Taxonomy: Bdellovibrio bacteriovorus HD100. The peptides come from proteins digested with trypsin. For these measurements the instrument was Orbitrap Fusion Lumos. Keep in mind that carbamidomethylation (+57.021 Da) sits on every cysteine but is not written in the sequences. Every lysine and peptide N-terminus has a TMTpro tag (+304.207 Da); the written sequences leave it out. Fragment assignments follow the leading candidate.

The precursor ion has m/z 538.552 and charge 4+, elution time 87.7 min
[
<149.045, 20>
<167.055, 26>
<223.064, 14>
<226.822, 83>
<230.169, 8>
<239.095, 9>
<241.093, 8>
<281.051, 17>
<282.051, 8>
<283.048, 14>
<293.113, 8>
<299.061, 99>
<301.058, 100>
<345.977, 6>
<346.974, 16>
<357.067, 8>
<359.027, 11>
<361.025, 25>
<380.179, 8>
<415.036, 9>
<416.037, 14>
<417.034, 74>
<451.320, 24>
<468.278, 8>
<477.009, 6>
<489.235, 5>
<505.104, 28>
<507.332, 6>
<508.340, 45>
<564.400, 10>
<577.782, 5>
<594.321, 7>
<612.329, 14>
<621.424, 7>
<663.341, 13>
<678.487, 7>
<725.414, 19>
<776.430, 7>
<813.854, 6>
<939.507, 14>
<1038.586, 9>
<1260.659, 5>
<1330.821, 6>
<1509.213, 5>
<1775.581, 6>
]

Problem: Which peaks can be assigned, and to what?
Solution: y1 +K = 451.32, y2 +G = 508.34, y3 +I = 621.42, b1 +Y = 468.28, b3 +GS = 612.33, b4 +L = 725.41, b6 +VD = 939.51, b7 +V = 1038.59, b3-H2O = 594.32

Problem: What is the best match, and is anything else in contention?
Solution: YGSLVDVYEEAIGK, probability 99%